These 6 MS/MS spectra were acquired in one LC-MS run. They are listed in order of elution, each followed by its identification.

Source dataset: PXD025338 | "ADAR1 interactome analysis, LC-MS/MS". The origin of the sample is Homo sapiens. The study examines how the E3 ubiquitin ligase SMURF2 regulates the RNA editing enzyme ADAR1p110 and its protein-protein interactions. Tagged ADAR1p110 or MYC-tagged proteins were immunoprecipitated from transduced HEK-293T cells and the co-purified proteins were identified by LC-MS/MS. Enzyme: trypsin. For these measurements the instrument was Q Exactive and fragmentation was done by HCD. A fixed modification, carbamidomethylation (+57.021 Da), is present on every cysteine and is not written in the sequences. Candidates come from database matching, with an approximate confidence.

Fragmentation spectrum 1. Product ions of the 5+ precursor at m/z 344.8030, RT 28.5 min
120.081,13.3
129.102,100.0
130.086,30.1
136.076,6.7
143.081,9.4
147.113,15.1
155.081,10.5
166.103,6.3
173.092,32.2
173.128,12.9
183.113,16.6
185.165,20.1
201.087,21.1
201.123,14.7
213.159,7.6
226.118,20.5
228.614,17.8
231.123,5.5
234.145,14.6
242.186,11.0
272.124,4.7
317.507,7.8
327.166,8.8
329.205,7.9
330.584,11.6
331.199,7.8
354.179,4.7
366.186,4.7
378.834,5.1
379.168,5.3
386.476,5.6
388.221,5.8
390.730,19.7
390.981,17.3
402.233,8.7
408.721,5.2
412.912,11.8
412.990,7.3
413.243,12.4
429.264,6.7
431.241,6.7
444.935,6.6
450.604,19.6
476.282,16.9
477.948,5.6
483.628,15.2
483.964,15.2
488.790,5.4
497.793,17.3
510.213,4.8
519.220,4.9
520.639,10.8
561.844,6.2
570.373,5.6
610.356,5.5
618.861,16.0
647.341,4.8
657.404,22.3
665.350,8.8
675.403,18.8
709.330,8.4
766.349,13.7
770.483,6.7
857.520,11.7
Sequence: AAEVLNKHSLSGRPLK, confident, 99%
Bonds covered: 11 of 15; Source protein: Heterogeneous nuclear ribonucleoprotein M (HNRNPM, P52272); Stretches of unproven order: G12-L15
Annotation:
147.113	y1
570.373	y5
657.404	y6
329.205	y6++
770.483	y7
857.520	y8
429.264	y8++
497.793	y9++
561.844	y10++
618.861	y11++
412.912	y11+++
675.403	y12++
450.604	y12+++
483.628	y13+++
143.081	b2
272.124	b3
317.507	b9+++
129.102	y1-H2O
130.086	y1-NH3
242.186	y2-H2O
488.790	y9-H2O++
413.243	y11+++ isotope
483.964	y13+++ isotope

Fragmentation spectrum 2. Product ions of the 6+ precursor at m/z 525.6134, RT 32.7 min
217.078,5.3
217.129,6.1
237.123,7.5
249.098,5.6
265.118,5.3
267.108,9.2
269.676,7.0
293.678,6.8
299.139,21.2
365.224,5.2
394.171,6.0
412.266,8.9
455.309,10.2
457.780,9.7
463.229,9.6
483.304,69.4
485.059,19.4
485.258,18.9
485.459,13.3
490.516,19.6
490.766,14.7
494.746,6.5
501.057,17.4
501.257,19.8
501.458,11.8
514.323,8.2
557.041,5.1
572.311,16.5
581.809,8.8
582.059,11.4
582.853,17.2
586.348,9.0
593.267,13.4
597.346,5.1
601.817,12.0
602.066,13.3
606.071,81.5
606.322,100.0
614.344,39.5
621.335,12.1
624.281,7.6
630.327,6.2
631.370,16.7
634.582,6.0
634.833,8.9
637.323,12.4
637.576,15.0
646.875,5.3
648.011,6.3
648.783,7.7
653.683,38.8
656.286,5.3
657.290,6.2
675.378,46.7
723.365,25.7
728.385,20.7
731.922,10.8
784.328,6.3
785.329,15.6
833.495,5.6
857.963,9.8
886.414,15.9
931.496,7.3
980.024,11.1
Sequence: VRGVAMNPVEHPFGGGNHQHIGKPSTIRR, probable, 90%
Bonds covered: 12 of 28; Source protein: Large ribosomal subunit protein uL2 (RPL8, P62917); Stretches of unproven order: V1-V4, P8-H11, G14-H18, G22-K23, P24-R29
Annotation:
365.224	y6++
457.780	y8++
514.323	y9++
582.853	y10++
646.875	y11++
857.963	y16++
572.311	y16+++
931.496	y17++
621.335	y17+++
980.024	y18++
653.683	y18+++
412.266	b4
483.304	b5
614.344	b6
728.385	b7
455.309	a5
586.348	a6
463.229	int(PVEH)

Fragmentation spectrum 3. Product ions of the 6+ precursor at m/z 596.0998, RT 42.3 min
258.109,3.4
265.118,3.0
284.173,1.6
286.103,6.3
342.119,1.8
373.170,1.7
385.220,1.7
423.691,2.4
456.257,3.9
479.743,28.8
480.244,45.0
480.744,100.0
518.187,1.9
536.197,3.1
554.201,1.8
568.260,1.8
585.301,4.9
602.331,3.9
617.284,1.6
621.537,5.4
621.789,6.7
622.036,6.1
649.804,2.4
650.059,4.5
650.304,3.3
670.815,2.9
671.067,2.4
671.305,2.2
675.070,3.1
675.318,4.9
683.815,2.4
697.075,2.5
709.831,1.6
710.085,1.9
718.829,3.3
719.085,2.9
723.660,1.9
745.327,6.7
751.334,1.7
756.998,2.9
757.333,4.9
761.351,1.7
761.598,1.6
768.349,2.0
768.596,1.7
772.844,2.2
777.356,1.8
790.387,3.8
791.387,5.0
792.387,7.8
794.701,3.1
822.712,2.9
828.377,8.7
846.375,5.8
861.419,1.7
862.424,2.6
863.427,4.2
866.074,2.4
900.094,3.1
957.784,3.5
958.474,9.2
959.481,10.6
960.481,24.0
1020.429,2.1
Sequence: DSTYSM(ox)SSTLTLTKDEYERHNSYTCEATHK, probable, 90%
Bonds covered: 13 of 29; Stretches of unproven order: D1-S5, S7-T9, T13-K14, D15-Y23, H29-K30
Annotation:
284.173	y2
385.220	y3
456.257	y4
585.301	y5
745.327	y6
373.170	y6++
846.375	y7
423.691	y7++
1020.429	y16++
756.998	y18+++
794.701	y19+++
828.377	y20+++
866.074	y21+++
957.784	y24+++
554.201	b5
286.103	b3-H2O
536.197	b5-H2O
757.333	y18+++ isotope

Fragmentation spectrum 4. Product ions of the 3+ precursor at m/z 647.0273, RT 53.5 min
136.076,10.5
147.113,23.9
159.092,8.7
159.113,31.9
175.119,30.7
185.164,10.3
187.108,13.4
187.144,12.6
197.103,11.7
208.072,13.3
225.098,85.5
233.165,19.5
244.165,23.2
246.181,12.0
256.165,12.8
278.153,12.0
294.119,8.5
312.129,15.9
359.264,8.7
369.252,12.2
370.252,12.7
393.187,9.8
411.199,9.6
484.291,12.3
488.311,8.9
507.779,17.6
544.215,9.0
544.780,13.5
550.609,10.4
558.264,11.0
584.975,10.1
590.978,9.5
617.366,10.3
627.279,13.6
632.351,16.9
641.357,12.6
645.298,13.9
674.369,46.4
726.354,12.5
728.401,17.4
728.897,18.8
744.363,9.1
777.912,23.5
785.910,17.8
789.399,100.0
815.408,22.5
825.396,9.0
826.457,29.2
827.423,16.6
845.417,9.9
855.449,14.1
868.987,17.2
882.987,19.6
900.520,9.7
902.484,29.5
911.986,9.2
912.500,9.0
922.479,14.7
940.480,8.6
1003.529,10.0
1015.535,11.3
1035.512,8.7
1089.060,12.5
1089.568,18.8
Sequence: VLRDLCTRVPTWGPLR, probable, 90%
Bonds covered: 6 of 15; Source protein: Interleukin enhancer-binding factor 3 (ILF3, Q12906); Stretches of unproven order: V1-R3, L5-R8, P10-G13, P14-L15
Annotation:
175.119	y1
826.457	y7
728.401	y12++
785.910	y13++
484.291	b4
507.779	b8++
777.912	b13++
882.987	b15++
855.449	y14-NH3++
911.986	y15-NH3++
185.164	a2
641.357	p-NH3+++
159.092	immonium W
728.897	y12++ isotope
Further peaks fit a co-eluting peptide: SHSVFSVTIHMKETTIDGEELVK (4+, m/z 647.58): y1 147.113, b2 225.098, y2 246.181, b3 312.129, y3 359.264, b4 411.199, y4 488.311, b5 558.264, b6 645.298, y6 674.369, b7 744.363, y7 789.399, b8 845.417, y8 902.484, y9 1003.529

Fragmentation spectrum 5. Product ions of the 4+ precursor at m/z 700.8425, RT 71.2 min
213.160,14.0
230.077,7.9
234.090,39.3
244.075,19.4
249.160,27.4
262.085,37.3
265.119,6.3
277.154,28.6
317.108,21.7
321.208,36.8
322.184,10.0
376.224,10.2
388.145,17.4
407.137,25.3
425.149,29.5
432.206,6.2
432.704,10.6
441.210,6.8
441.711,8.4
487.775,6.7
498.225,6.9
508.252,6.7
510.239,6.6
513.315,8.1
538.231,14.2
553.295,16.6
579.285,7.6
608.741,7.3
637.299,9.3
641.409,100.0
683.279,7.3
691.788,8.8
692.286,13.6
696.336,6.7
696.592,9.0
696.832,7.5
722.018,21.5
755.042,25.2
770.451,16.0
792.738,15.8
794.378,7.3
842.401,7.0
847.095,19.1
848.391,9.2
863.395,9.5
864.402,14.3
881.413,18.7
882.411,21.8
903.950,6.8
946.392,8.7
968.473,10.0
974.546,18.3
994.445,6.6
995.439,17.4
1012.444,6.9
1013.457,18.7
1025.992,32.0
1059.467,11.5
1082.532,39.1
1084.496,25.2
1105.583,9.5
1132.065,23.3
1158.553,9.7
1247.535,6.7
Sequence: CTYLVLDEADRMLDMGFEPQIRK, confident, 99%
Bonds covered: 12 of 22; Source protein: Probable ATP-dependent RNA helicase DDX17 (DDX17, Q92841); Stretches of unproven order: C1-T2, D10-D14, G16-F17, P19-K23
Annotation:
641.409	y5
321.208	y5++
770.451	y6
974.546	y8
487.775	y8++
1105.583	y9
553.295	y9++
579.285	y14+++
903.950	y15++
968.473	y16++
1025.992	y17++
1082.532	y18++
722.018	y18+++
1132.065	y19++
755.042	y19+++
792.738	y20+++
847.095	y21+++
262.085	b2
425.149	b3
538.231	b4
637.299	b5
994.445	b8
848.391	b14++
244.075	b2-H2O
407.137	b3-H2O
234.090	a2
510.239	a4
696.336	p-H2O++++
696.592	p-NH3++++
213.160	int(LV)
249.160	int(YL-CO)
265.119	int(TY)
277.154	int(YL)
376.224	int(YLV)

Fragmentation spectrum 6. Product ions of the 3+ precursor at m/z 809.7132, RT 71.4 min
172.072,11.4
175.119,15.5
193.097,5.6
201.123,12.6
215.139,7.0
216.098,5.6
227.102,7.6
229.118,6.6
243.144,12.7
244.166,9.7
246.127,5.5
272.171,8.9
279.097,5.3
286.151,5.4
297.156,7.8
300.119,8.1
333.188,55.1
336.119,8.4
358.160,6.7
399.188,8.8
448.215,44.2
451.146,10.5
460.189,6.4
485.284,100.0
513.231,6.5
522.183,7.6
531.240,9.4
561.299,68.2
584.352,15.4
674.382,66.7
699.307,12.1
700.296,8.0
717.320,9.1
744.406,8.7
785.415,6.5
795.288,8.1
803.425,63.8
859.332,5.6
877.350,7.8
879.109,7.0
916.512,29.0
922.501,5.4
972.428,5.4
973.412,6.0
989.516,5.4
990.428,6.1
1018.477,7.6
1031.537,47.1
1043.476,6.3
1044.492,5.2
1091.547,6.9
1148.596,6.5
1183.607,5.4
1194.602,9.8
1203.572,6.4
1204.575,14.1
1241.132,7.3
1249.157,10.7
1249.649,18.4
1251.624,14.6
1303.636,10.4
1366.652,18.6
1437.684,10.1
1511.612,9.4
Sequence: ETSVNWCLADGYDLEILDGTR, confident, 99%
Bonds covered: 15 of 20; Source protein: Double-stranded RNA-specific adenosine deaminase (ADAR, P55265); Stretches of unproven order: E1-N5, G19-T20
Annotation:
175.119	y1
333.188	y3
448.215	y4
561.299	y5
674.382	y6
803.425	y7
916.512	y8
1031.537	y9
1194.602	y10
1251.624	y11
1366.652	y12
1437.684	y13
531.240	b5
717.320	b6
877.350	b7
990.428	b8
1511.612	b13
216.098	y4-NH3++
785.415	y7-H2O
300.119	b3-H2O
399.188	b4-H2O
513.231	b5-H2O
699.307	b6-H2O
700.296	b6-NH3
859.332	b7-H2O
972.428	b8-H2O
973.412	b8-NH3
201.123	int(DL-CO)
229.118	int(DL)
279.097	int(YD)
336.119	int(DGY)
358.160	int(DLE)
451.146	int(DGYD)
460.189	int(CLAD)